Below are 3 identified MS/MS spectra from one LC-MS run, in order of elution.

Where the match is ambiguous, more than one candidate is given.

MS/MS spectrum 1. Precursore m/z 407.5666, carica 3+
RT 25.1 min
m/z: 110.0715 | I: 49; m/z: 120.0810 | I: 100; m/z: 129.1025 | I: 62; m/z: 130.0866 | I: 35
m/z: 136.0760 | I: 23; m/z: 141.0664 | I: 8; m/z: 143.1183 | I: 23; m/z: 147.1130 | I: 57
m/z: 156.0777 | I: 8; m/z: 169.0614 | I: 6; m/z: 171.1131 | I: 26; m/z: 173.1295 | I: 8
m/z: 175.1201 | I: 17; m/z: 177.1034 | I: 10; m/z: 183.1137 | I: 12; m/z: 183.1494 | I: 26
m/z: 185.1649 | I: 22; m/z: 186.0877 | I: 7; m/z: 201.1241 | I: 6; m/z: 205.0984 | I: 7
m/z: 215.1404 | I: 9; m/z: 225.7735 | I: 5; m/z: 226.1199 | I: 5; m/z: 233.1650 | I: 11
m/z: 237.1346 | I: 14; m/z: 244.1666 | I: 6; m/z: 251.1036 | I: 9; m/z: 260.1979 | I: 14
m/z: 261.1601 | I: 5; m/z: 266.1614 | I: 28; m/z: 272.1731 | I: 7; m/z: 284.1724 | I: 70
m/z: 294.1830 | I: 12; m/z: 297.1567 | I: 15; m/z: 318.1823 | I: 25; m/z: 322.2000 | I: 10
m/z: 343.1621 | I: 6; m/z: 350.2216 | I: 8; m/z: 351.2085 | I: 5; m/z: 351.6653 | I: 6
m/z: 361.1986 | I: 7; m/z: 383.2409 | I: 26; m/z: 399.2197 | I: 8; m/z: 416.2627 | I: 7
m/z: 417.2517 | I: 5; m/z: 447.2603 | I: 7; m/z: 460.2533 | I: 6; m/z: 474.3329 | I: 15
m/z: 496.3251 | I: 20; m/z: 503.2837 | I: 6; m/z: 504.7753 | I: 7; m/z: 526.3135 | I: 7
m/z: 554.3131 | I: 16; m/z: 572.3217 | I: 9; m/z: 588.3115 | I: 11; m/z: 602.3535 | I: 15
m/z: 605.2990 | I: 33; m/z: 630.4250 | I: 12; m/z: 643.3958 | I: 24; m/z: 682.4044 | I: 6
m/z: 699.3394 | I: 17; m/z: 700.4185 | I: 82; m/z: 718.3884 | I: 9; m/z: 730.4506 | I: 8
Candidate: VIDYKVENIK
Probability: 0.99
Ion assignments:
m/z: 110.0715 | I: 49 = n/a; m/z: 120.0810 | I: 100 = n/a; m/z: 129.1025 | I: 62 = y1-18; m/z: 130.0866 | I: 35 = y1-17
m/z: 136.0760 | I: 23 = Imm-Y; m/z: 141.0664 | I: 8 = n/a; m/z: 143.1183 | I: 23 = n/a; m/z: 147.1130 | I: 57 = y1
m/z: 156.0777 | I: 8 = n/a; m/z: 169.0614 | I: 6 = n/a; m/z: 171.1131 | I: 26 = n/a; m/z: 173.1295 | I: 8 = n/a
m/z: 175.1201 | I: 17 = n/a; m/z: 177.1034 | I: 10 = n/a; m/z: 183.1137 | I: 12 = n/a; m/z: 183.1494 | I: 26 = n/a
m/z: 185.1649 | I: 22 = a2; m/z: 186.0877 | I: 7 = n/a; m/z: 201.1241 | I: 6 = n/a; m/z: 205.0984 | I: 7 = n/a
m/z: 215.1404 | I: 9 = n/a; m/z: 225.7735 | I: 5 = n/a; m/z: 226.1199 | I: 5 = n/a; m/z: 233.1650 | I: 11 = n/a
m/z: 237.1346 | I: 14 = n/a; m/z: 244.1666 | I: 6 = n/a; m/z: 251.1036 | I: 9 = n/a; m/z: 260.1979 | I: 14 = y2
m/z: 261.1601 | I: 5 = n/a; m/z: 266.1614 | I: 28 = n/a; m/z: 272.1731 | I: 7 = n/a; m/z: 284.1724 | I: 70 = n/a
m/z: 294.1830 | I: 12 = n/a; m/z: 297.1567 | I: 15 = n/a; m/z: 318.1823 | I: 25 = n/a; m/z: 322.2000 | I: 10 = n/a
m/z: 343.1621 | I: 6 = n/a; m/z: 350.2216 | I: 8 = n/a; m/z: 351.2085 | I: 5 = n/a; m/z: 351.6653 | I: 6 = n/a
m/z: 361.1986 | I: 7 = n/a; m/z: 383.2409 | I: 26 = n/a; m/z: 399.2197 | I: 8 = n/a; m/z: 416.2627 | I: 7 = n/a
m/z: 417.2517 | I: 5 = n/a; m/z: 447.2603 | I: 7 = y7(2+); m/z: 460.2533 | I: 6 = n/a; m/z: 474.3329 | I: 15 = n/a
m/z: 496.3251 | I: 20 = n/a; m/z: 503.2837 | I: 6 = y4; m/z: 504.7753 | I: 7 = y8(2+); m/z: 526.3135 | I: 7 = n/a
m/z: 554.3131 | I: 16 = n/a; m/z: 572.3217 | I: 9 = n/a; m/z: 588.3115 | I: 11 = n/a; m/z: 602.3535 | I: 15 = y5
m/z: 605.2990 | I: 33 = n/a; m/z: 630.4250 | I: 12 = n/a; m/z: 643.3958 | I: 24 = n/a; m/z: 682.4044 | I: 6 = n/a
m/z: 699.3394 | I: 17 = n/a; m/z: 700.4185 | I: 82 = n/a; m/z: 718.3884 | I: 9 = n/a; m/z: 730.4506 | I: 8 = y6

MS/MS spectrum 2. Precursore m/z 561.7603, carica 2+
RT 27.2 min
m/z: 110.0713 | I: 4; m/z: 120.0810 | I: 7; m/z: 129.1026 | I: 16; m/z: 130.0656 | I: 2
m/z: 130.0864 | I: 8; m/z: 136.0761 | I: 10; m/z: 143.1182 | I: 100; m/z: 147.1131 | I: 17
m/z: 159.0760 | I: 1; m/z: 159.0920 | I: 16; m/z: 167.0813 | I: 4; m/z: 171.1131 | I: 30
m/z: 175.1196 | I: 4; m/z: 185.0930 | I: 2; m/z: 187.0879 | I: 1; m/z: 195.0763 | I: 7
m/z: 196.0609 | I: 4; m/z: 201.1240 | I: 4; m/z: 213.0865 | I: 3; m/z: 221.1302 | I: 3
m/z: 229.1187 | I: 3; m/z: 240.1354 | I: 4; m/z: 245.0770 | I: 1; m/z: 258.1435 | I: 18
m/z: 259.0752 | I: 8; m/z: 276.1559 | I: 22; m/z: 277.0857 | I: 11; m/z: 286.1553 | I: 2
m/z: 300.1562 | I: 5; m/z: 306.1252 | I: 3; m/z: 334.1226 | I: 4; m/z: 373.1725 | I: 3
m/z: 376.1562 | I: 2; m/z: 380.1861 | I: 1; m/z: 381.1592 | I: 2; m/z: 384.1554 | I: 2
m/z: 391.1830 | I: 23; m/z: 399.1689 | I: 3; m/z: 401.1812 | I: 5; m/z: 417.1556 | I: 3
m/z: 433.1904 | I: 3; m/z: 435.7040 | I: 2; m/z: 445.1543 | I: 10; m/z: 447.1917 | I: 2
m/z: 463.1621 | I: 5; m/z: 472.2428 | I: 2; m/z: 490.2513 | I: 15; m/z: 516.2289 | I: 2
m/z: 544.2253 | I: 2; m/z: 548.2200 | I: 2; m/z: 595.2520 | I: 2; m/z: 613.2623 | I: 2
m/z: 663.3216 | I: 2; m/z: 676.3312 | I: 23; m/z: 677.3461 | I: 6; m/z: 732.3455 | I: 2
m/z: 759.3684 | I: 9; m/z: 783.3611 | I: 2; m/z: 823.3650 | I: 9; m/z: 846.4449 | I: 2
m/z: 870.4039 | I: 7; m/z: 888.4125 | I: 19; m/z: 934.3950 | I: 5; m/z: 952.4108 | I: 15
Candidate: AVEM(+15.99)WVDEK
Probability: 0.99
Ion assignments:
m/z: 110.0713 | I: 4 = n/a; m/z: 120.0810 | I: 7 = n/a; m/z: 129.1026 | I: 16 = y1-18; m/z: 130.0656 | I: 2 = n/a
m/z: 130.0864 | I: 8 = y1-17; m/z: 136.0761 | I: 10 = n/a; m/z: 143.1182 | I: 100 = a2; m/z: 147.1131 | I: 17 = y1
m/z: 159.0760 | I: 1 = n/a; m/z: 159.0920 | I: 16 = Imm-W; m/z: 167.0813 | I: 4 = n/a; m/z: 171.1131 | I: 30 = b2
m/z: 175.1196 | I: 4 = n/a; m/z: 185.0930 | I: 2 = n/a; m/z: 187.0879 | I: 1 = n/a; m/z: 195.0763 | I: 7 = n/a
m/z: 196.0609 | I: 4 = n/a; m/z: 201.1240 | I: 4 = int. VE-28; m/z: 213.0865 | I: 3 = n/a; m/z: 221.1302 | I: 3 = n/a
m/z: 229.1187 | I: 3 = int. VE; m/z: 240.1354 | I: 4 = n/a; m/z: 245.0770 | I: 1 = int. DE; m/z: 258.1435 | I: 18 = y2-18
m/z: 259.0752 | I: 8 = int. EM(+15.99)-18; m/z: 276.1559 | I: 22 = y2; m/z: 277.0857 | I: 11 = int. EM(+15.99); m/z: 286.1553 | I: 2 = int. WV
m/z: 300.1562 | I: 5 = b3; m/z: 306.1252 | I: 3 = int. M(+15.99)W-28; m/z: 334.1226 | I: 4 = int. M(+15.99)W; m/z: 373.1725 | I: 3 = y3-18
m/z: 376.1562 | I: 2 = int. VEM(+15.99); m/z: 380.1861 | I: 1 = n/a; m/z: 381.1592 | I: 2 = n/a; m/z: 384.1554 | I: 2 = n/a
m/z: 391.1830 | I: 23 = y3; m/z: 399.1689 | I: 3 = n/a; m/z: 401.1812 | I: 5 = int. WVD; m/z: 417.1556 | I: 3 = n/a
m/z: 433.1904 | I: 3 = int. M(+15.99)WV; m/z: 435.7040 | I: 2 = n/a; m/z: 445.1543 | I: 10 = int. EM(+15.99)W-18; m/z: 447.1917 | I: 2 = b4
m/z: 463.1621 | I: 5 = int. EM(+15.99)W; m/z: 472.2428 | I: 2 = y4-18; m/z: 490.2513 | I: 15 = y4; m/z: 516.2289 | I: 2 = n/a
m/z: 544.2253 | I: 2 = n/a; m/z: 548.2200 | I: 2 = int. M(+15.99)WVD; m/z: 595.2520 | I: 2 = n/a; m/z: 613.2623 | I: 2 = n/a
m/z: 663.3216 | I: 2 = n/a; m/z: 676.3312 | I: 23 = y5; m/z: 677.3461 | I: 6 = n/a; m/z: 732.3455 | I: 2 = b6
m/z: 759.3684 | I: 9 = y6-64; m/z: 783.3611 | I: 2 = n/a; m/z: 823.3650 | I: 9 = y6; m/z: 846.4449 | I: 2 = n/a
m/z: 870.4039 | I: 7 = n/a; m/z: 888.4125 | I: 19 = y7-64; m/z: 934.3950 | I: 5 = y7-18; m/z: 952.4108 | I: 15 = y7

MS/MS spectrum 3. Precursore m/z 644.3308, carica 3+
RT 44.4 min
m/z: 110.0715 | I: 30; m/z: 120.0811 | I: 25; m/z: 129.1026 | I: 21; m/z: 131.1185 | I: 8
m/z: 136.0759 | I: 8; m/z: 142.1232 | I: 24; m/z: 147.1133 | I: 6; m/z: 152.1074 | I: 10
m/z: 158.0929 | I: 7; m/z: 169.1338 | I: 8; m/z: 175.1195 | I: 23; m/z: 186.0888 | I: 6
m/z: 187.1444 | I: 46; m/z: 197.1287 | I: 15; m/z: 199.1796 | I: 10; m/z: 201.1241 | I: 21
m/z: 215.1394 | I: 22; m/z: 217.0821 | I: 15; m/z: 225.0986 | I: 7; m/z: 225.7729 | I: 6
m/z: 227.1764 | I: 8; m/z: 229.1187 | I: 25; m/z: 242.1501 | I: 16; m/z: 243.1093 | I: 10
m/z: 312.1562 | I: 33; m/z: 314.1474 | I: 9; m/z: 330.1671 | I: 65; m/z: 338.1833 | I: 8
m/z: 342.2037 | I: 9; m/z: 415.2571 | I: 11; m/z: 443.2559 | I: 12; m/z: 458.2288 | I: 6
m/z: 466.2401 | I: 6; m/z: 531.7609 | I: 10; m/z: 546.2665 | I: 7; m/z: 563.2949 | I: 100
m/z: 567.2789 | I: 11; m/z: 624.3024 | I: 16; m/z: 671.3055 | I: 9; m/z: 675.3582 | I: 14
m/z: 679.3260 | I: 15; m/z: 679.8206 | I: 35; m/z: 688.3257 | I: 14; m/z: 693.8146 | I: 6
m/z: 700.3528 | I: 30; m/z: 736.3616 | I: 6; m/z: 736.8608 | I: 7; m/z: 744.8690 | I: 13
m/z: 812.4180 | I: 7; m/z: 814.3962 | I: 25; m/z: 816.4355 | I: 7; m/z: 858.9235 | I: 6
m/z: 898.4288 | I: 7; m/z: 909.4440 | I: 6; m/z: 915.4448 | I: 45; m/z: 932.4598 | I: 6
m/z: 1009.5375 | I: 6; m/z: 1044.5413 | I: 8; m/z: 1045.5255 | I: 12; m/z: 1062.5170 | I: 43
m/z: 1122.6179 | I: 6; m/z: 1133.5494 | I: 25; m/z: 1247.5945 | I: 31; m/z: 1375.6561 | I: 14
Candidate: LTDLLQNAFTNHPQYR
Probability: 0.99
Ion assignments:
m/z: 110.0715 | I: 30 = Imm-H; m/z: 120.0811 | I: 25 = Imm-F; m/z: 129.1026 | I: 21 = n/a; m/z: 131.1185 | I: 8 = n/a
m/z: 136.0759 | I: 8 = Imm-Y; m/z: 142.1232 | I: 24 = n/a; m/z: 147.1133 | I: 6 = n/a; m/z: 152.1074 | I: 10 = n/a
m/z: 158.0929 | I: 7 = y1-17; m/z: 169.1338 | I: 8 = n/a; m/z: 175.1195 | I: 23 = y1; m/z: 186.0888 | I: 6 = int. NA
m/z: 187.1444 | I: 46 = a2; m/z: 197.1287 | I: 15 = b2-18; m/z: 199.1796 | I: 10 = int. LL-28; m/z: 201.1241 | I: 21 = int. DL-28
m/z: 215.1394 | I: 22 = b2; m/z: 217.0821 | I: 15 = int. TD; m/z: 225.0986 | I: 7 = n/a; m/z: 225.7729 | I: 6 = n/a
m/z: 227.1764 | I: 8 = int. LL; m/z: 229.1187 | I: 25 = int. DL; m/z: 242.1501 | I: 16 = int. LQ; m/z: 243.1093 | I: 10 = int. QN
m/z: 312.1562 | I: 33 = b3-18; m/z: 314.1474 | I: 9 = int. QNA; m/z: 330.1671 | I: 65 = b3; m/z: 338.1833 | I: 8 = y2
m/z: 342.2037 | I: 9 = int. DLL; m/z: 415.2571 | I: 11 = a4; m/z: 443.2559 | I: 12 = b4; m/z: 458.2288 | I: 6 = y7(2+)
m/z: 466.2401 | I: 6 = y3; m/z: 531.7609 | I: 10 = y8(2+); m/z: 546.2665 | I: 7 = y4-17; m/z: 563.2949 | I: 100 = y4
m/z: 567.2789 | I: 11 = y9(2+); m/z: 624.3024 | I: 16 = y10(2+); m/z: 671.3055 | I: 9 = n/a; m/z: 675.3582 | I: 14 = n/a
m/z: 679.3260 | I: 15 = y11-18(2+); m/z: 679.8206 | I: 35 = y11-17(2+); m/z: 688.3257 | I: 14 = y11(2+); m/z: 693.8146 | I: 6 = n/a
m/z: 700.3528 | I: 30 = y5; m/z: 736.3616 | I: 6 = y12-17(2+); m/z: 736.8608 | I: 7 = y12-17(2+) isotope; m/z: 744.8690 | I: 13 = y12(2+)
m/z: 812.4180 | I: 7 = n/a; m/z: 814.3962 | I: 25 = y6; m/z: 816.4355 | I: 7 = n/a; m/z: 858.9235 | I: 6 = y14(2+)
m/z: 898.4288 | I: 7 = n/a; m/z: 909.4440 | I: 6 = y15(2+); m/z: 915.4448 | I: 45 = y7; m/z: 932.4598 | I: 6 = n/a
m/z: 1009.5375 | I: 6 = n/a; m/z: 1044.5413 | I: 8 = n/a; m/z: 1045.5255 | I: 12 = n/a; m/z: 1062.5170 | I: 43 = y8
m/z: 1122.6179 | I: 6 = n/a; m/z: 1133.5494 | I: 25 = y9; m/z: 1247.5945 | I: 31 = y10; m/z: 1375.6561 | I: 14 = y11

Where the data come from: Enzyme used for proteolysis: trypsin. Note that fragmentation was by HCD.